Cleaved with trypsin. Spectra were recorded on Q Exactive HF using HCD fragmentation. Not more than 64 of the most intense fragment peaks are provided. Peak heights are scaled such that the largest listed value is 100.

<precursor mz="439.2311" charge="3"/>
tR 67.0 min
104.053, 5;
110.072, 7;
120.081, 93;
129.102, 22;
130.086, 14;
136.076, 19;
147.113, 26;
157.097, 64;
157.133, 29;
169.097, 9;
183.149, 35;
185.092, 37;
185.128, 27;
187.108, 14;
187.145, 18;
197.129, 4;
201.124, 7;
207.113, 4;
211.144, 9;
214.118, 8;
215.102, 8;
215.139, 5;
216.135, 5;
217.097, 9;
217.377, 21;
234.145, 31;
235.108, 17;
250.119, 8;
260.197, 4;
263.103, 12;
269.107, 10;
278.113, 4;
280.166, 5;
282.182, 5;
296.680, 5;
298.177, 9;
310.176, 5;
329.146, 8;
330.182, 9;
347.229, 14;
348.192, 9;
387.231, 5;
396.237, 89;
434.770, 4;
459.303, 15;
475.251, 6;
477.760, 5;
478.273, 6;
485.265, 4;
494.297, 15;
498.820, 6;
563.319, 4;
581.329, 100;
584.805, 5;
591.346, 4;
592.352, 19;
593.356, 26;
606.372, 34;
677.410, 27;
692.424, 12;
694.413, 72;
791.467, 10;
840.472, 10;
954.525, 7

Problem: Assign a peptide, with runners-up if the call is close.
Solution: FDVNYAFGRVK 99%

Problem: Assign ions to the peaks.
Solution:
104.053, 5 [unknown];
110.072, 7 [unknown];
120.081, 93 [imm. F];
129.102, 22 [y1-H2O];
130.086, 14 [y1-NH3];
136.076, 19 [imm. Y];
147.113, 26 [y1];
157.097, 64 [unknown];
157.133, 29 [unknown];
169.097, 9 [unknown];
183.149, 35 [unknown];
185.092, 37 [unknown];
185.128, 27 [unknown];
187.108, 14 [unknown];
187.145, 18 [unknown];
197.129, 4 [unknown];
201.124, 7 [unknown];
207.113, 4 [unknown];
211.144, 9 [unknown];
214.118, 8 [unknown];
215.102, 8 [unknown];
215.139, 5 [unknown];
216.135, 5 [unknown];
217.097, 9 [unknown];
217.377, 21 [unknown];
234.145, 31 [unknown];
235.108, 17 [a2];
250.119, 8 [unknown];
260.197, 4 [unknown];
263.103, 12 [b2];
269.107, 10 [unknown];
278.113, 4 [unknown];
280.166, 5 [unknown];
282.182, 5 [unknown];
296.680, 5 [unknown];
298.177, 9 [unknown];
310.176, 5 [unknown];
329.146, 8 [internal DVN];
330.182, 9 [unknown];
347.229, 14 [unknown];
348.192, 9 [unknown];
387.231, 5 [unknown];
396.237, 89 [unknown];
434.770, 4 [unknown];
459.303, 15 [y4];
475.251, 6 [unknown];
477.760, 5 [y8²⁺];
478.273, 6 [unknown];
485.265, 4 [unknown];
494.297, 15 [unknown];
498.820, 6 [unknown];
563.319, 4 [unknown];
581.329, 100 [unknown];
584.805, 5 [y10²⁺];
591.346, 4 [unknown];
592.352, 19 [unknown];
593.356, 26 [unknown];
606.372, 34 [y5];
677.410, 27 [y6];
692.424, 12 [unknown];
694.413, 72 [unknown];
791.467, 10 [unknown];
840.472, 10 [y7];
954.525, 7 [y8]
Looks chimeric with: SPISFLSK (2+, m/z 439.75): b2 185.092, y2 234.145, b3 298.177, y3 347.229, y4 494.297, y5 581.329, y6 694.413, y7 791.467